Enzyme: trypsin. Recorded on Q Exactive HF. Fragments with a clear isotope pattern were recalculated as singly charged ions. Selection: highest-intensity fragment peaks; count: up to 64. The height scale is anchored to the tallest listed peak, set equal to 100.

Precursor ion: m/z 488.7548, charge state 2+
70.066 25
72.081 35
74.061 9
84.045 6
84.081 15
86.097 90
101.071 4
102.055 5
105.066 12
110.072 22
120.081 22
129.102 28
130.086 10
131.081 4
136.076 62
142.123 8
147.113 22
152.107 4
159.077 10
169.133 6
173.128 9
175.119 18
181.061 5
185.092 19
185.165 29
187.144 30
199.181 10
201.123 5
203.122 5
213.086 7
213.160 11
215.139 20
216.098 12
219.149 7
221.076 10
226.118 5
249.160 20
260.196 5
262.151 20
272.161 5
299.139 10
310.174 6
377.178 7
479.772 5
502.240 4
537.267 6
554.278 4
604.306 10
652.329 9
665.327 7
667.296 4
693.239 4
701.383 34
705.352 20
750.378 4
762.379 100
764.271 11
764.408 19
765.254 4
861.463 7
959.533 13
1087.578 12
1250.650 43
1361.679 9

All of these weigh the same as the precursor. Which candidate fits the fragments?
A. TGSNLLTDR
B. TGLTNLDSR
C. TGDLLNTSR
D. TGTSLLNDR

Answer: B (TGLTNLDSR).

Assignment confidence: confident
Marked peaks:
m/z 175.119: y1 +R
m/z 262.151: y2 +S
m/z 377.178: y3 +D
m/z 604.306: y5 +NL
m/z 705.352: y6 +T
m/z 159.077: b2 +TG
m/z 272.161: b3 +L
m/z 74.061: a1
m/z 131.081: a2
m/z 86.097: immonium L/I